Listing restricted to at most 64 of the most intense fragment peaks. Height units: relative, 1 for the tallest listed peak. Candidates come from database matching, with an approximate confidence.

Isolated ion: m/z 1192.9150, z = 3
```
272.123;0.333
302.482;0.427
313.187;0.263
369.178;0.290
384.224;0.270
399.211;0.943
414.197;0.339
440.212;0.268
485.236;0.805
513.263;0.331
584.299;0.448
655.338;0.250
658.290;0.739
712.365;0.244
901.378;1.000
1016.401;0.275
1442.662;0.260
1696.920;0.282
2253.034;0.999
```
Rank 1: AEAAAAVAGASVGAQVPAAETAAAQALLEDGADGSDHRS
Match probability: 90%
Chemical formula: C147H238N46O58; Monoisotopic mass: 3575.7088 Da; Precursor error: +4.0 ppm; Matched intensity: 85%; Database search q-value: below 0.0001; Precursor neutral mass: 3575.723 Da; Stretches of unproven order: A1-A3, A10-V16, P17-Q25, A26-E29, G31-D33, G34-D36, H37-S39
Peak identities: b3 = 272.123, int. QAL = 313.187, int. PAAE = 369.178, int. AQAL = 384.224, y3 = 399.211, b5 = 414.197, b6 = 485.236, b7 = 584.299, b8 = 655.338, y6 = 658.290, b9 = 712.365, y9 = 901.378, y10 = 1016.401, y14 = 1442.662, y23 = 2253.034

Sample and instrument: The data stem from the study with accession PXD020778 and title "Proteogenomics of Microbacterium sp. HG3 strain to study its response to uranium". Species of origin: Microbacterium sp. The sample: strain: HG3. Digestion: trypsin. Instrument: Q Exactive HF.